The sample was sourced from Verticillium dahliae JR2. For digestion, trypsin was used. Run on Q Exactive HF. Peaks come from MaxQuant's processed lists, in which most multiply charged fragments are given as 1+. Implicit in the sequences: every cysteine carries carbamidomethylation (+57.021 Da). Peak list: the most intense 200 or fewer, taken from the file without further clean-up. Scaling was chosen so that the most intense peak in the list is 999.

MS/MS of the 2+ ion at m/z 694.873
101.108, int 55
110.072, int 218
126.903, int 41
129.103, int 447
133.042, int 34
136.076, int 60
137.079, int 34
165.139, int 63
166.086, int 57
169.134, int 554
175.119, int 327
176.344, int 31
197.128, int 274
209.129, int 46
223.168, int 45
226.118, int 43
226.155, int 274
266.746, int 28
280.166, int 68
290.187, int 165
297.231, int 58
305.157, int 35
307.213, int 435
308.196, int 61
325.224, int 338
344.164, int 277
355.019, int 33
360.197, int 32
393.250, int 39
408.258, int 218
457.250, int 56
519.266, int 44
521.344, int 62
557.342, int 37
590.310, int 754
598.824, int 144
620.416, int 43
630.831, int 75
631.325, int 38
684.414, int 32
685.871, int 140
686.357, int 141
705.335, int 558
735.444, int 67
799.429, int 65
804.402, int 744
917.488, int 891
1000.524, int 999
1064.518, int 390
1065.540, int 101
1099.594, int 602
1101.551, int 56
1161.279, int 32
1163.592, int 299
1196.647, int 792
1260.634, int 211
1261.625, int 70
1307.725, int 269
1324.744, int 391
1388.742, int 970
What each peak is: 101.11 (a1); 133.04 (Imm-C(cam)); 169.13 (internal PV-CO); 175.12 (y1); 197.13 (internal PV); 209.13 (b2-NH3); 226.16 (b2); 297.23 (a3); 307.21 (b3-H2O); 308.20 (b3-NH3); 325.22 (b3); 344.16 (y6-H2O^2); 360.20 (internal VM(ox)L); 408.26 (b4-CH4SO); 457.25 (internal PVM(ox)L); 519.27 (y4); 521.34 (b5-CH4SO); 590.31 (y5); 598.82 (y11-CH4SO^2); 620.42 (b6-CH4SO); 630.83 (y11^2); 684.41 (b6); 685.87 (p-H2O^2); 686.36 (p-NH3^2); 705.34 (y6); 735.44 (b7-CH4SO); 799.43 (b7); 804.40 (y7); 917.49 (y8); 1000.52 (y9-CH4SO); 1064.52 (y9); 1099.59 (y10-CH4SO); 1101.55 (b10); 1163.59 (y10); 1196.65 (y11-CH4SO); 1260.63 (y11); 1388.74 (p)
Potential peptides:
1) KPVM(ox)LVDACAIR: 99%
Chemical formula: C59H105N17O17S2
Monoisotopic mass: 1387.7316 Da
Explained intensity: 83%
Cleavages seen: 10 of 11
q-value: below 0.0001
Source protein: Pyruvate decarboxylase (BJF96_g10023, A0A2J8D0J1)
Taxon: Verticillium dahliae
Observed mass: 1387.731 Da
Residues the ladder does not order: C9-A10